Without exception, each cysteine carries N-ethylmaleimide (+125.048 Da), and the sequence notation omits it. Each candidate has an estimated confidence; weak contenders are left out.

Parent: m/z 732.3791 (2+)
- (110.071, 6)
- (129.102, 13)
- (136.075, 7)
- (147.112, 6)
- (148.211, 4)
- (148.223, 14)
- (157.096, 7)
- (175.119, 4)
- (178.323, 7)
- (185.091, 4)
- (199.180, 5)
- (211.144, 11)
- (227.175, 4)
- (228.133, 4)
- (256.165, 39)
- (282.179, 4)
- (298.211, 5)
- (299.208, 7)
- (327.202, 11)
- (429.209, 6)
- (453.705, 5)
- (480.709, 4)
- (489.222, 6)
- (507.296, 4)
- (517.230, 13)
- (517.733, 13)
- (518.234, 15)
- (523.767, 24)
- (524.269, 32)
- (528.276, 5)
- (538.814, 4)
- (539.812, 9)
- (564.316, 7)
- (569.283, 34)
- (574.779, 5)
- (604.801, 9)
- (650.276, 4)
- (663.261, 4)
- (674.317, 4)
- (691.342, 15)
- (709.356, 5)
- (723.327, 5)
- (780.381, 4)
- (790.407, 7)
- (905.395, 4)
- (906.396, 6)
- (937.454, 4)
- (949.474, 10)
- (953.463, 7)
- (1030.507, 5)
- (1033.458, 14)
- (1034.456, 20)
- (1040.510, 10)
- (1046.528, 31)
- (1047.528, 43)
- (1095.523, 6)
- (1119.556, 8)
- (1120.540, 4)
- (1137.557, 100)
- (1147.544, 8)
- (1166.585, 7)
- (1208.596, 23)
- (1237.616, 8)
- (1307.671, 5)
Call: GVVAPSYVYVAD(-18.01)NK
ID confidence: strong
Precursor error: -1.4 ppm; Intensity explained: 46%; Cleavages seen: 10 of 13; Stretches of unproven order: G1-V2, A11-N13
Labelled peaks:
a2: 129.102
imm Y: 136.075
y1: 147.112
b2: 157.096
int(PS): 185.091
b3: 256.165
a4: 299.208
b4: 327.202
y4: 429.209
y5: 528.276
y10^2: 569.283
y11^2: 604.801
y6-NH3: 674.317
y6: 691.342
int(PSYVYV): 709.356
y7: 790.407
y8: 953.463
y9: 1040.510
y10-H2O: 1119.556
y10-NH3: 1120.540
y10: 1137.557
y11: 1208.596
y12: 1307.671

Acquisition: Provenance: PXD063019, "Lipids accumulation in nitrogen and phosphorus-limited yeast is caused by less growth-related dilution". The study covers Yarrowia lipolytica and Rhodotorula toruloides. Proteolytic enzyme: trypsin. Peptide fragmentation: HCD.